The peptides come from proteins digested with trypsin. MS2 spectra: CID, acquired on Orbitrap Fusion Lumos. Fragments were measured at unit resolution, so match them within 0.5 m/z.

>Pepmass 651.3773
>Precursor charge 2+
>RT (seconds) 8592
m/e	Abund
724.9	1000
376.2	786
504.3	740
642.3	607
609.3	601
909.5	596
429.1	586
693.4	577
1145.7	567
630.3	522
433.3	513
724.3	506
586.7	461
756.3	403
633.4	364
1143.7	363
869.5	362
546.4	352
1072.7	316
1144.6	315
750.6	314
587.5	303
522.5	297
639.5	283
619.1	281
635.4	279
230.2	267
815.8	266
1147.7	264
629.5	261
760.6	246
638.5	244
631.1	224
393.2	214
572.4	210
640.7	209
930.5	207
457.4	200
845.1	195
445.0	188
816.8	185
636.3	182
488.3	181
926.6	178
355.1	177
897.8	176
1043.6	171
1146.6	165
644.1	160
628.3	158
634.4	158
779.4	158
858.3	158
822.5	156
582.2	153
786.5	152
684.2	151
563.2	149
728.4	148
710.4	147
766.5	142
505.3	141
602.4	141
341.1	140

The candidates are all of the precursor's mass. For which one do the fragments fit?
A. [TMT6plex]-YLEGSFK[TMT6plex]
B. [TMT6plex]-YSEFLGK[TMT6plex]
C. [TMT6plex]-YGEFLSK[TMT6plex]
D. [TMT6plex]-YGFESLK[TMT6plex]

[TMT6plex]-YSEFLGK[TMT6plex], candidate B. The b and y ions that match come to 6 for A, 11 for B, 4 for C and 4 for D.

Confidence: 99%
Annotation:
376.2 → y1
393.2 → b1
433.3 → y2
546.4 → y3
609.3 → b3
642.3 → parent-H2O++
693.4 → y4
728.4 → a4
756.3 → b4
822.5 → y5
869.5 → b5
909.5 → y6
926.6 → b6